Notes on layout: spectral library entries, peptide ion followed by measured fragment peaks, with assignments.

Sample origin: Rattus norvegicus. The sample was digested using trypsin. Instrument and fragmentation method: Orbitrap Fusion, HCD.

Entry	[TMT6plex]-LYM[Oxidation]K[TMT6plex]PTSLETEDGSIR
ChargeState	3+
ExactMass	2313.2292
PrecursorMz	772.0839
m/z  Intensity  Ion
136.076  0.05  imm. Y
156.113  0.03
158.092  0.06  y1-NH3
173.128  0.07
173.149  0.05
175.119  0.23  y1
176.160  0.06
186.153  0.06
188.160  0.07
229.167  0.02
230.170  1.00  cleaved tag
230.176  0.06
248.181  0.14
260.204  0.03
268.129  0.03
271.176  0.05  y2-NH3
273.212  0.11
288.203  0.04  y2
301.244  0.09
313.243  0.03
315.259  0.18  a1
343.255  0.27  b1
376.277  0.10
414.246  0.03  y4-H2O
415.230  0.05  y4-NH3
419.248  0.06
432.257  0.56  y4
433.244  0.08
441.302  0.03
459.813  0.07
473.329  0.17
473.810  0.06
478.323  0.23  a2
482.780  0.06
506.318  0.13  b2
528.266  0.03  internal PTSLE
539.321  0.04
547.284  0.06  y5
589.355  0.08  b3-CH4SO
589.847  0.04
602.377  0.03
604.366  0.03
606.382  0.06
616.377  0.06
653.875  0.03
658.921  0.03
672.920  0.03
690.356  0.03
723.442  0.03
737.441  0.06
750.752  0.04  precursor-CH4SO^3
751.086  0.10
777.374  0.06  y7
790.486  0.03
831.450  0.03  y13^2
865.484  0.03
906.417  0.03  y8
910.499  0.04
1019.505  0.03  y9
1047.063  0.04
1077.634  0.03
1106.533  0.07  y10
1302.619  0.04
1304.633  0.14  y12
Assignment confidence: 0.99

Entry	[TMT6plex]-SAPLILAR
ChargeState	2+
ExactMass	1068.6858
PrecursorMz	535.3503
m/z  Intensity  Ion
120.081  0.05
149.045  0.04
157.133  0.04
158.092  0.13  y1-NH3
169.134  0.46
173.150  0.04
175.119  0.60  y1
176.160  0.05
183.149  0.08  internal PL-CO
186.153  0.05
187.144  0.04
188.160  0.06
197.129  0.30
211.144  0.12  internal PL
221.085  0.06
229.130  0.12  y2-NH3
230.170  0.63  cleaved tag
230.176  0.05
246.156  0.07  y2
248.181  0.28
282.181  0.05  internal APL
289.207  0.11  a1
296.197  0.17
301.208  0.04
317.203  0.27  b1
324.228  0.15  internal PLI
342.214  0.10  y3-NH3
359.241  0.07  y3
360.245  0.13  a2
365.240  0.05
367.271  0.03
370.229  0.04  b2-H2O
376.277  0.35
388.240  0.48  b2
395.266  0.05  internal APLI
430.251  0.04
430.287  0.04
433.298  0.13
437.313  0.05  internal PLIL
447.313  0.47
472.325  0.05  y4
485.293  0.07  b3
508.350  0.04  internal PLILA
526.346  0.05  precursor-H2O^2
529.318  0.04
546.382  0.05
560.397  0.47
570.382  0.21  a4
598.377  1.00  b4
659.466  0.49
665.435  0.05  y6-NH3
682.461  0.32  y6
711.461  0.77  b5
753.498  0.14  y7
758.534  0.07
824.544  0.19  b6
840.530  0.21
855.586  0.05
894.542  0.05
895.581  0.04  b7
897.552  0.05
911.567  0.58
914.577  0.44
945.485  0.04
Assignment confidence: 0.99